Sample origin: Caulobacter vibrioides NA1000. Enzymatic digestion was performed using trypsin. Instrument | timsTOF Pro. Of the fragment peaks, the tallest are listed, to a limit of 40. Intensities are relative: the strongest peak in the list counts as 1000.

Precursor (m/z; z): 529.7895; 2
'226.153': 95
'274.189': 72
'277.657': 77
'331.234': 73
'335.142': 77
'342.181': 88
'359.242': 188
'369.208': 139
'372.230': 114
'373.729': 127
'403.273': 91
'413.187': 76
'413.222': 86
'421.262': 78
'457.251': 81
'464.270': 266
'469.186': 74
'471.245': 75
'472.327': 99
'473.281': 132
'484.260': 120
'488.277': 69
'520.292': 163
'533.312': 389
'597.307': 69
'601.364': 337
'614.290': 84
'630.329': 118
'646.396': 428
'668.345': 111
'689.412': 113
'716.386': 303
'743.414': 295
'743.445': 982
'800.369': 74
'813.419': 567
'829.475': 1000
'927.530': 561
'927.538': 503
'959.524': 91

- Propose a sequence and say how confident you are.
  MPSPLMAALK, probability 99%

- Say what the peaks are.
  331.234: y3, 533.312: y5, 646.396: y6, 743.445: y7, 372.230: y7++, 927.530: y9, 464.270: y9++, 413.187: b4, 413.222: int. PLMA, 484.260: int. PLMAA, 597.307: int. PSPLMA
Likely co-fragmented peptide: VELDELLAR [z=2] - 359.242: y3, 472.327: y4, 601.364: y5, 829.475: y7